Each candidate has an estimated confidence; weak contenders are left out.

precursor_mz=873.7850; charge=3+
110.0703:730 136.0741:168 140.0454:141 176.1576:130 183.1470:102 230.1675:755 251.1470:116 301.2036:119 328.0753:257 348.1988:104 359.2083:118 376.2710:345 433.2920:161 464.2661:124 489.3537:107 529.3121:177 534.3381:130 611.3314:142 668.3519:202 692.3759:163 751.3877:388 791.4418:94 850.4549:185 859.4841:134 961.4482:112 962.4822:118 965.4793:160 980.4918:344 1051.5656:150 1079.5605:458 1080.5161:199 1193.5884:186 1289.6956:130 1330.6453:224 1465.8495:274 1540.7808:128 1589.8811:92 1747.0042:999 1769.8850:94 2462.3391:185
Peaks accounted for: intact tag at 230.1675 | imm H at 110.0703 | b9 at 1079.5605 | y5 at 751.3877 | y1 at 376.2710 | b8 at 980.4918 | y10 at 1330.6453 | b4 at 668.3519 | y9 at 1193.5884 | y6 at 850.4549 | imm Y at 136.0741 | y2 at 433.2920 | y7 at 965.4793 | a9 at 1051.5656 | b3 at 611.3314 | b11 at 1289.6956 | y3 at 534.3381 | y12 at 1540.7808 | b2 at 464.2661 | b1 at 301.2036 | b8-H2O at 962.4822 | IH internal at 251.1470 | PIH internal at 348.1988 | b15 at 1769.8850
Putative peptide: [TMT6plex]-AYFGPGTGVPIHLDDVGC[Carbamidomethyl]TGK[TMT6plex]
Certainty: firm
Chemical formula: C112[13C]8H185N27[15N]2O34S
Theoretical neutral mass: 2618.3569 Da
Precursor neutral mass: 2618.333 Da

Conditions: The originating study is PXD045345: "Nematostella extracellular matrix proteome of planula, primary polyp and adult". organism=Nematostella vectensis. Experimental condition: material: decellularized mesoglea (extracellular matrix). Proteins were digested with trypsin. Recorded on Q Exactive.